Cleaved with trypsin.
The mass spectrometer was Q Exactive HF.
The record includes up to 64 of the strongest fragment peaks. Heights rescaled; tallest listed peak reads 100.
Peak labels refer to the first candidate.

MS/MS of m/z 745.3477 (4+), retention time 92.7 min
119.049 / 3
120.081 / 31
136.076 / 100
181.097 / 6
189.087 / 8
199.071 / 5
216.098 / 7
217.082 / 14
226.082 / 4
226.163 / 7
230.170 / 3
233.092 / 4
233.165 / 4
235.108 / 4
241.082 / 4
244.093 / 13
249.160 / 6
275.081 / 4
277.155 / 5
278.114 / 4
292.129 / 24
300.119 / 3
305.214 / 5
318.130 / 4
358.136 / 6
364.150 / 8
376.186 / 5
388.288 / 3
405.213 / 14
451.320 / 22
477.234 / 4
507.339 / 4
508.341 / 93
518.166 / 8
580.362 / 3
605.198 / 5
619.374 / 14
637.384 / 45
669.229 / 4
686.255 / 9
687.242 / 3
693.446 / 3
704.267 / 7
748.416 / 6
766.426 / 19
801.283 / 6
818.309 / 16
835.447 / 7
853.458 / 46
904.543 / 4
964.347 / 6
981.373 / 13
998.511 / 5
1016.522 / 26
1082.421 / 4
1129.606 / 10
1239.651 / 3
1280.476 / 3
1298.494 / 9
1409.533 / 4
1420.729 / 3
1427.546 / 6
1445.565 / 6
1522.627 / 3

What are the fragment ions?
451.320,y1
226.163,y1++
508.341,y2
637.384,y3
766.426,y4
853.458,y5
1016.522,y6
1129.606,y7
1420.729,y9
244.093,b2
358.136,b3
518.166,b4
605.198,b5
704.267,b6
818.309,b7
981.373,b8
1082.421,b9
1298.494,b11
1445.565,b12
619.374,y3-H2O
748.416,y4-H2O
835.447,y5-H2O
998.511,y6-H2O
1239.651,y8-H2O
226.082,b2-H2O
686.255,b6-H2O
687.242,b6-NH3
801.283,b7-NH3
964.347,b8-NH3
1280.476,b11-H2O
1427.546,b12-H2O
216.098,a2
189.087,int(TD-CO)
199.071,int(TD-H2O)
217.082,int(TD)
249.160,int(IY-CO)
275.081,int(NC[Carbamidomethyl])
277.155,int(IY)
278.114,int(NY)
292.129,int(YQ)
300.119,int(TTD-H2O)
318.130,int(TTD)
364.150,int(TDF)
376.186,int(DFI)
405.213,int(IYQ)
477.234,int(TDFI)
120.081,imm(F)
136.076,imm(Y)
305.214,cleaved tag

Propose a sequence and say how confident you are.
NENC[Carbamidomethyl]SVNYTTDFIYQLYSEEGK[TMTpro] (99%)

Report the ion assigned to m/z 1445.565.
Peak at m/z 1445.565, assigned b12: the first 12 residues (NENCSVNYTTDF), charge 1+.

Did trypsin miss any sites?
No.